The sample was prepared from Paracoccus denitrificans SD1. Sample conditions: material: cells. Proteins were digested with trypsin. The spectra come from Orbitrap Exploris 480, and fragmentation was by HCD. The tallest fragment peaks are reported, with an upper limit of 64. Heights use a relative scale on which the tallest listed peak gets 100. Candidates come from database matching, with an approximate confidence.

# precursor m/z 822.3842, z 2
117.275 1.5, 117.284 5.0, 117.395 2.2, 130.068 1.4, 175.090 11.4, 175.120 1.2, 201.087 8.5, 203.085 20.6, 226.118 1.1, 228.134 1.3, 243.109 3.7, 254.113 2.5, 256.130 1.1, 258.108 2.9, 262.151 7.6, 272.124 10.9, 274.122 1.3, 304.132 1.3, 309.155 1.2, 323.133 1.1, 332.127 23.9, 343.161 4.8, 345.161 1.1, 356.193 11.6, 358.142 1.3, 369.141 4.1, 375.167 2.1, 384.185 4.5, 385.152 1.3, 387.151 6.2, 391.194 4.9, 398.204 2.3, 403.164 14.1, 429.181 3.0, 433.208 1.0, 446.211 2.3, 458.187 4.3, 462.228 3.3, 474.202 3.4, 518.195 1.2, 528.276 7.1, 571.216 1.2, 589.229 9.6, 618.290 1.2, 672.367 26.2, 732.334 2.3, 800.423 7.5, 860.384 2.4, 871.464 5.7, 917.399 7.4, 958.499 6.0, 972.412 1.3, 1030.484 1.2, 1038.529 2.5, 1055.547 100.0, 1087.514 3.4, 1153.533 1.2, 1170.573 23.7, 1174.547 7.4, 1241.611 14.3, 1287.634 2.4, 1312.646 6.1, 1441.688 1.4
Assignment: MAEAADPSAQPLAESR
Confidence: 0.99
Modified residues: none; Formula: C67H110N20O26S; Monoisotopic mass: 1642.7621 Da; Precursor mass error: -5.0 ppm; Matched intensity: 81%; Cleavages seen: 13 of 15; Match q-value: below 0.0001; From protein: LicD family protein (Pden_5030, A1BC46); Residues: 155-170; Organism: Paracoccus denitrificans; Neutral mass: 1642.754 Da
Peak annotations: 1055.547 y10, 672.367 y6, 332.127 b3, 1170.573 y11, 203.085 b2, 1241.611 y12, 403.164 b4, 175.090 a2, 272.124 internal AEA, 589.229 b6, 201.087 internal AE, 262.151 y2, 800.423 y7, 528.276 y10²⁺, 387.151 internal EAAD, 1312.646 y13, 958.499 y9, 871.464 y8, 391.194 y3, 343.161 internal AEAA, 384.185 internal PSAQ, 474.202 b5, 462.228 y4, 258.108 internal AAD, 254.113 internal AEA-H2O, 1038.529 y10-NH3, 375.167 a4, 1441.688 y14, 304.132 a3, 972.412 b10, 385.152 b4-H2O, 175.120 y1, 571.216 b6-H2O, 226.118 internal QP, 256.130 internal PSA